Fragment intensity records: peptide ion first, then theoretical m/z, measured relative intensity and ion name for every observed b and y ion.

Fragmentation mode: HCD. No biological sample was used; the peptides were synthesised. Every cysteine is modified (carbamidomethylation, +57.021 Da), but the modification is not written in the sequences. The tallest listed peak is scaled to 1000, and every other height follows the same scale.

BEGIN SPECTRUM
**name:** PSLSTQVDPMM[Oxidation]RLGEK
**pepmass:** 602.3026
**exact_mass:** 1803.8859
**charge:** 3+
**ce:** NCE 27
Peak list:
147.113 94 (y1); 185.092 163 (b2); 276.155 11 (y2)
298.176 43 (b3); 333.177 17 (y3); 385.208 35 (b4)
446.261 12 (y4); 486.256 9 (b5); 489.249 603 (y8++)
546.762 27 (y9++); 596.297 145 (y10++); 602.362 1000 (y5)
614.314 70 (b6); 660.326 43 (y11++); 710.850 116 (y12++)
713.383 27 (b7); 749.397 38 (y6); 754.366 268 (y13++)
810.908 229 (y14++); 828.410 151 (b8); 829.897 27 (b15++)
854.424 340 (y15++); 880.438 20 (y7); 925.463 27 (b9)
977.491 161 (y8); 1092.518 41 (y9); 1319.645 11 (y11)
END SPECTRUM

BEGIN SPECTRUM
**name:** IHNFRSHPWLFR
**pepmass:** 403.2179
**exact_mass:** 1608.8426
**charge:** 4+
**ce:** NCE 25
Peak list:
175.119 89 (y1); 251.150 149 (b2); 298.156 11 (b7+++)
322.187 89 (y2); 359.705 979 (y5++); 365.193 394 (b3)
378.201 7 (b6++); 392.533 56 (b9+++); 415.893 9 (y9+++)
435.271 390 (y3); 446.730 259 (b7++); 453.907 110 (y10+++)
471.751 9 (y7++); 495.257 16 (b8++); 499.593 1000 (y11+++)
588.297 22 (b9++); 621.351 312 (y4); 623.336 42 (y9++)
668.363 7 (b5); 680.357 102 (y10++); 718.404 59 (y5)
755.395 23 (b6)
END SPECTRUM

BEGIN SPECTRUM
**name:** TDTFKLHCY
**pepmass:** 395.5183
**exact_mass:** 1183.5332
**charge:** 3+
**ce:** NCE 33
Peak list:
182.081 382 (y1); 217.082 519 (b2); 342.112 1000 (y2)
360.679 113 (y5++); 434.213 266 (y6++); 479.171 874 (y3)
484.737 169 (y7++); 502.237 38 (b8++); 542.250 126 (y8++)
592.255 418 (y4); 720.350 664 (y5); 867.418 325 (y6)
END SPECTRUM

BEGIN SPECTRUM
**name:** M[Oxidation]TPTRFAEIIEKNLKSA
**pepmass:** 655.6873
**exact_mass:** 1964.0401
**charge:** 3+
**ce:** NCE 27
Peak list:
177.087 585 (y2); 249.090 420 (b2); 305.182 122 (y3)
330.706 89 (y6++); 375.684 33 (b6++); 395.227 86 (y7++)
411.202 49 (b7++); 418.266 47 (y4); 451.769 220 (y8++)
475.724 337 (b8++); 508.311 333 (y9++); 532.266 120 (b9++)
588.808 86 (b10++); 653.329 69 (b11++); 660.404 207 (y6)
774.398 106 (b13++); 789.446 428 (y7); 830.940 342 (b14++)
858.986 1000 (y15++); 894.987 653 (b15++); 902.531 281 (y8)
909.510 66 (y16++); 950.440 536 (b8); 1015.615 52 (y9)
1063.524 251 (b9); 1176.608 110 (b10); 1305.651 82 (b11)
END SPECTRUM